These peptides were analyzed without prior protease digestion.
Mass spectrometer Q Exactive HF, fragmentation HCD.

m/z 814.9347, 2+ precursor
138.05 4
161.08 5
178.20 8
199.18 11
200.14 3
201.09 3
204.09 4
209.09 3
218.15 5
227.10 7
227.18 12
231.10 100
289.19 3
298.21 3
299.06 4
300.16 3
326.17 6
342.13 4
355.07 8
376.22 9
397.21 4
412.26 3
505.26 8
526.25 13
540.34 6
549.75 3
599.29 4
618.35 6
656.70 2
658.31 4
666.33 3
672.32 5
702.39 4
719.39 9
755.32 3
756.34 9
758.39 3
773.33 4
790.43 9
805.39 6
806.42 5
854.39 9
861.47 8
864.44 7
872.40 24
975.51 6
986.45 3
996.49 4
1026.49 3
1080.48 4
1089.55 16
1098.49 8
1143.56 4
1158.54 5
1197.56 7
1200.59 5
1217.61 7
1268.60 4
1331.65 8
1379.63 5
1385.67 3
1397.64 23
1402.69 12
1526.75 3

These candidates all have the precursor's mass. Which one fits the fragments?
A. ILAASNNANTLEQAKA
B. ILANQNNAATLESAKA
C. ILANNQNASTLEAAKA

B, i.e. ILANQNNAATLESAKA.

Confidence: confident
Fragment matches: a2 = 199.18, y2-H2O = 200.14, y2 = 218.15, b2 = 227.18, y3 = 289.19, b3 = 298.21, y4 = 376.22, b4 = 412.26, y5 = 505.26, y6 = 618.35, y13 2+ = 666.33, y7 = 719.39, y15 2+ = 758.39, y8 = 790.43, parent-NH3 2+ = 806.42, y9 = 861.47, y10 = 975.51, y11 = 1089.55, y12-NH3 = 1200.59, y12 = 1217.61, y13 = 1331.65, y14-NH3 = 1385.67, y14 = 1402.69